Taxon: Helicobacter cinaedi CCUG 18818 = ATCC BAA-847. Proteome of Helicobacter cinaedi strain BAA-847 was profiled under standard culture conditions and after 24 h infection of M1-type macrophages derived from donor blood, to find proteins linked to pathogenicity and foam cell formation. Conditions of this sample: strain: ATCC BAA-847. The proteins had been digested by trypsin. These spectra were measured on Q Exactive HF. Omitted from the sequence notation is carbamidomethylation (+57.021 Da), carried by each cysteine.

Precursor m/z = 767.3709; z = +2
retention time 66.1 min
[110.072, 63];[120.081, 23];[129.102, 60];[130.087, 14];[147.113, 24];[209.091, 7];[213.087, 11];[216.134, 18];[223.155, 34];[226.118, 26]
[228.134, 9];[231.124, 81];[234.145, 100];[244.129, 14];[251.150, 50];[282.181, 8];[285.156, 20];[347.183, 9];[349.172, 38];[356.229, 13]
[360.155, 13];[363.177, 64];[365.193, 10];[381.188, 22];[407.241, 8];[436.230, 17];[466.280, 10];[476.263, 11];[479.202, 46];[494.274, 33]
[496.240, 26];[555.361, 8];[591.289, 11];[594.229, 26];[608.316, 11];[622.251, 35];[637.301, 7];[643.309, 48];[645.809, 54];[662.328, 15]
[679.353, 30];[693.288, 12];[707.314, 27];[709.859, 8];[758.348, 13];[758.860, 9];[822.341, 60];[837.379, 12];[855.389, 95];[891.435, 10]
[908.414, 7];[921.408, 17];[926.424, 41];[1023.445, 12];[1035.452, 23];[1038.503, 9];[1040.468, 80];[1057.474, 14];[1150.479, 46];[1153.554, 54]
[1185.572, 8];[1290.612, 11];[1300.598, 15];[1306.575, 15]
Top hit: DKHLNAPDFFDSK
Confidence in the match: confident
Modifications: none; Monoisotopic mass: 1532.7260 Da; Mass error: +0.8 ppm; Explained intensity: 73%; Bonds covered: 11 of 12; Protein match: YceI-like domain protein (HCBAA847_0086, A0AAI8QF86); Residues: 82-94; Protein's organism: Helicobacter cinaedi
Fragment assignments:
110.07,imm(H)
120.08,imm(F)
129.10,y1-18
130.09,y1-17
147.11,y1
213.09,int(PD)
216.13,a2
223.16,int(HL-28)
226.12,b2-18
234.15,y2
244.13,b2
251.15,int(HL)
349.17,y3
360.16,int(PDF)
363.18,b3-18
365.19,int(HLN)
381.19,b3
436.23,int(HLNA)
466.28,a4
476.26,b4-18
494.27,b4
496.24,y4
591.29,b5-17
608.32,b5
622.25,int(PDFFD)
637.30,y11-17^2
643.31,y5
645.81,y11^2
662.33,b6-17
679.35,b6
709.86,y12^2
758.86,precursor-17^2
837.38,y7-18
855.39,y7
891.44,b8
908.41,y8-18
926.42,y8
1023.45,y9-17
1038.50,b9
1040.47,y9
1153.55,y10
1185.57,b10
1290.61,y11
1300.60,b11
Probable second peptide in the scan: AGVGVDNVDIDGCSR, 2+, precursor 767.35. Ions: b3 228.13, b4 285.16, y4 479.20, y5 594.23, y6 707.31, y7 822.34, y8 921.41, y9 1035.45, y10 1150.48, y12 1306.58